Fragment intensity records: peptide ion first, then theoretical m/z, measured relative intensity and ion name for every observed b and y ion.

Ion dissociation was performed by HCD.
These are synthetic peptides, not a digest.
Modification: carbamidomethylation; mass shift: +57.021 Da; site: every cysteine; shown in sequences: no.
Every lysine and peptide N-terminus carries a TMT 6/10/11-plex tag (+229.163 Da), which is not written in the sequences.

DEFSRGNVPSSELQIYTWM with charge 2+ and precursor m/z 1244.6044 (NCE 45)
767.870[100] b12(2+)
345.197[39] b1
888.442[29] b14(2+)
474.240[26] b2
824.412[24] b13(2+)
703.349[20] b11(2+)
621.308[16] b3
1035.506[13] b7
659.833[11] b10(2+)
708.340[10] b4
1134.574[10] b8
336.138[8] y2
864.441[8] b5
1534.734[8] b12
616.317[6] b9(2+)
150.058[1] y1

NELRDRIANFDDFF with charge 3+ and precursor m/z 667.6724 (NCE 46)
473.256[100] b2
166.086[83] y1
344.213[60] b1
429.238[24] b5(2+)
586.340[24] b3
371.724[14] b4(2+)
599.349[13] b8(2+)
507.288[11] b6(2+)
787.418[11] b11(2+)
313.155[10] y2
656.370[9] b9(2+)
857.468[9] b5
563.830[4] b7(2+)
729.904[4] b10(2+)
742.441[3] b4

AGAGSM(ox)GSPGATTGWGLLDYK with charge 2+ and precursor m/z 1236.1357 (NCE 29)
539.339[100] y2
376.276[33] y1
1607.863[33] y13
864.408[31] b8
654.366[25] y3
937.556[25] y6
767.450[15] y4
1180.656[15] y8
1382.752[13] y10
1089.520[12] b11
1281.704[12] y9
429.266[11] b3
573.319[10] b5
1932.932[10] b19
720.355[9] b6
486.287[7] b4
880.534[7] y5
1123.635[7] y7
358.229[6] b2
1190.567[6] b12
804.435[5] y13(2+)
1291.615[5] b13
1751.917[5] y15
777.376[4] b7
1018.482[4] b10
1348.636[4] b14
1510.810[4] y12
1534.716[4] b15
1817.905[4] b18
961.461[3] b9
1086.036[3] y20(2+)
1453.789[3] y11
1694.895[3] y14

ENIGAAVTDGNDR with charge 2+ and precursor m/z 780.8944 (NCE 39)
461.210[100] y4
175.119[42] y1
473.256[37] b2
785.435[28] b6
359.213[25] b1
714.398[23] b5
975.449[17] y10
643.361[16] b4
586.340[13] b3
884.504[12] b7
1100.578[11] b9
1202.576[11] y12
1088.533[6] y11
1386.670[6] b12
677.285[5] y6
290.146[4] y2
847.390[4] y8
918.428[4] y9
576.237[3] y5
776.353[3] y7
985.552[2] b8

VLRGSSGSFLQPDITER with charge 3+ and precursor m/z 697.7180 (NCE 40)
518.293[100] y4
730.373[99] y6
175.119[74] y1
560.819[60] b9(2+)
681.391[42] b11(2+)
617.361[37] b10(2+)
487.285[31] b8(2+)
633.320[25] y5
1120.631[22] b9
787.430[21] b13(2+)
405.209[19] y3
973.563[18] b8
858.432[17] y7
971.516[15] y8
329.239[14] b1
1233.715[13] b10
304.162[10] y2
442.323[9] b2
299.716[8] b3(2+)
365.690[6] y6(2+)
1361.774[6] b11
959.018[5] b16(2+)
1493.723[5] y14
443.769[4] b7(2+)
1118.584[4] y9
598.424[3] b3
886.531[3] b7
1262.638[3] y11
328.226[2] b4(2+)
371.742[2] b5(2+)
415.258[2] b6(2+)
881.958[2] y16(2+)
1349.670[2] y12
829.509[1] b6
1436.702[1] y13
1573.854[1] b13

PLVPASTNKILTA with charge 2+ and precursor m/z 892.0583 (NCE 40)
440.307[100] b2
539.375[59] b3
1244.741[18] y10
683.927[13] b9(2+)
740.469[6] b10(2+)
774.529[5] y5
327.223[4] b1
797.011[4] b11(2+)
888.572[3] y6
1076.651[3] y8
707.465[2] b5
794.497[2] b6
989.619[2] y7
1009.588[2] b8
1343.810[2] y11
895.545[1] b7
1147.688[1] y9

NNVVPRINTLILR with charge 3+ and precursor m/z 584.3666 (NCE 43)
458.256[100] b2
175.119[79] y1
557.324[47] b3
656.393[32] b4
344.213[23] b1
619.364[15] b9(2+)
729.462[14] y6
842.546[12] y7
675.906[11] b10(2+)
568.841[9] b8(2+)
288.203[8] y2
514.371[7] y4
401.287[6] y3
615.419[6] y5
455.277[5] b6(2+)
732.448[4] b11(2+)
788.990[3] b12(2+)
647.422[2] y11(2+)
704.443[2] y12(2+)
753.446[2] b5
1095.700[1] y9
1350.806[1] b10

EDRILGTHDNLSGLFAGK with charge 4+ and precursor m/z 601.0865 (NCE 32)
433.297[100] y2
504.334[87] y3
546.620[67] b13(3+)
819.426[48] b13(2+)
460.907[47] b10(3+)
651.403[44] y4
875.968[27] b14(2+)
498.602[19] b11(3+)
690.857[16] b10(2+)
633.836[14] b9(2+)
527.612[13] b12(3+)
584.314[12] b14(3+)
376.276[11] y1
422.893[8] b9(3+)
747.399[8] b11(2+)
326.205[7] y4(2+)
821.508[6] y6
790.915[5] b12(2+)
515.946[4] y13(3+)
576.322[4] b8(2+)
908.540[4] y7
252.671[3] y3(2+)
474.240[3] b2
633.337[3] b15(3+)
507.793[2] b7(2+)
764.487[2] y5
949.502[2] b15(2+)
315.674[1] b3(2+)
359.213[1] b1
384.551[1] b8(3+)

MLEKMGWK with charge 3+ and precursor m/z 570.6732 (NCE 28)
554.341[100] y5(2+)
546.322[74] b5(2+)
675.404[68] y7(2+)
619.377[60] y3
574.832[52] b6(2+)
480.801[43] b4(2+)
361.211[39] b1
618.862[39] y6(2+)
603.337[33] b3
667.872[32] b7(2+)
562.355[30] y2
376.276[27] y1
474.295[11] b2

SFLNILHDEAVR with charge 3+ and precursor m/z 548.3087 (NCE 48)
464.271[100] b2
691.398[90] b4
577.355[68] b3
317.202[48] b1
175.119[46] y1
474.267[44] y4
589.294[31] y5
345.224[20] y3
726.353[20] y6
363.680[10] y6(2+)
804.482[7] b5
839.437[6] y7
274.187[5] y2
917.566[2] b6

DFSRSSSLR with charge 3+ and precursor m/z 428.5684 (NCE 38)
470.254[100] y8(2+)
175.119[83] y1
345.197[77] b1
549.299[60] y5
498.751[48] b7(2+)
492.266[39] b2
462.267[36] y4
375.235[23] y3
579.298[20] b3
368.203[19] b4(2+)
555.293[16] b8(2+)
455.235[15] b6(2+)
288.203[10] y2
396.720[7] y7(2+)
353.204[5] y6(2+)
411.719[5] b5(2+)
231.637[1] y4(2+)
996.495[1] b7

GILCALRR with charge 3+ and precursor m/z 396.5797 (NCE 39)
400.276[100] b2
175.119[71] y1
513.360[38] b3
287.192[33] b1
394.732[11] y6(2+)
673.390[10] b4
451.274[6] y7(2+)
675.372[6] y5
744.428[6] b5
338.190[5] y5(2+)
507.310[5] b7(2+)
258.174[4] y4(2+)
444.304[4] y3
222.656[2] y3(2+)
331.220[2] y2
788.456[2] y6
166.114[1] y2(2+)